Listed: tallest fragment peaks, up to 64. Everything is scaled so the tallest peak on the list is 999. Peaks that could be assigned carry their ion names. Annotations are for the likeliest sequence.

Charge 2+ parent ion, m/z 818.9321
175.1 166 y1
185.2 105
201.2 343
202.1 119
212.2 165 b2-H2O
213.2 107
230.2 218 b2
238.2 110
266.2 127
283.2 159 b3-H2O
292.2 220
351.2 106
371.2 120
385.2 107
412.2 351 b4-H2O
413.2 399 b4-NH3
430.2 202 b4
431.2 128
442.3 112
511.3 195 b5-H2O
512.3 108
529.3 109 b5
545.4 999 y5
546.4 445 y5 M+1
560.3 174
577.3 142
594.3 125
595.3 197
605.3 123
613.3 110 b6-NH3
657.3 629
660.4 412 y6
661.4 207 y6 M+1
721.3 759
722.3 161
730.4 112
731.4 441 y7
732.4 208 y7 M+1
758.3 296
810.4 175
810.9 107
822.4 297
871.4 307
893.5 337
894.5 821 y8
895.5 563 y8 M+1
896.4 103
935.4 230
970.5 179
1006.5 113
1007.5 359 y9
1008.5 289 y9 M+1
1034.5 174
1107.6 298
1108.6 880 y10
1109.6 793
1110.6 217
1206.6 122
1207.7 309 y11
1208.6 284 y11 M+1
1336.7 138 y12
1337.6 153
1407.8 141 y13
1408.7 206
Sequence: QTAEVTIYAN[Deamidated]GTVIR
Certainty: probable, 90%
Elemental formula: C71H117N19O25; Calculated monoisotopic mass: 1635.8468 Da; Explained intensity: 51%; Bonds covered: 10 of 14; Protein: Ribosome hibernation promoting factor (hpf, Q10ZL6); Position in protein: 54-68; Taxon: Trichodesmium erythraeum; Measured neutral mass: 1635.850 Da; Order taken from the database: Q1-T2, G11-I14

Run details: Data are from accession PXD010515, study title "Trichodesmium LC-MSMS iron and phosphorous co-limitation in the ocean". Sample: Trichodesmium erythraeum IMS101. The sample: strain: IMS101. Peptides were produced with trypsin as the protease. Acquisition was done on Orbitrap Fusion. Low-resolution MS/MS; allow 0.5 m/z on fragment masses.